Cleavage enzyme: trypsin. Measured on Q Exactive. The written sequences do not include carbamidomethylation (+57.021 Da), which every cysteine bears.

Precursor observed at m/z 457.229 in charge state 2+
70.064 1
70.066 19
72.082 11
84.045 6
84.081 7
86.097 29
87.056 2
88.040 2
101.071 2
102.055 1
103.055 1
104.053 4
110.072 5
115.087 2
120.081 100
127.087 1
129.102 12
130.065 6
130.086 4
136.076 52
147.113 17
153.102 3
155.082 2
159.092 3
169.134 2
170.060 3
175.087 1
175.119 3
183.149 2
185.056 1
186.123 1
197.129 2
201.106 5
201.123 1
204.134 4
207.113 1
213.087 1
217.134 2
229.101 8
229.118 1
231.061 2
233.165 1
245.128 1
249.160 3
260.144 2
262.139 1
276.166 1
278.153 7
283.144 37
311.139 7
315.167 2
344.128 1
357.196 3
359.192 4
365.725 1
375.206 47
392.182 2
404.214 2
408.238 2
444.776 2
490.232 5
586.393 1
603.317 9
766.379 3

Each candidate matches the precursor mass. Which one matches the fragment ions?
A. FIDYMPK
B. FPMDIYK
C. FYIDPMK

C fits best.

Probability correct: 99%
Fragment annotation: 70.066: imm P, 84.081: imm K-17, 86.097: imm L/I, 88.040: imm D, 104.053: imm M, 120.081: imm F, 129.102: y1-18, 130.086: y1-17, 136.076: imm Y, 147.113: y1, 201.106: int(PM-28), 201.123: int(ID-28), 213.087: int(DP), 229.101: int(PM), 229.118: int(ID), 260.144: y2-18, 278.153: y2, 283.144: a2, 311.139: b2, 344.128: int(DPM), 357.196: y3-18, 375.206: y3, 392.182: int(YID), 490.232: y4, 603.317: y5, 766.379: y6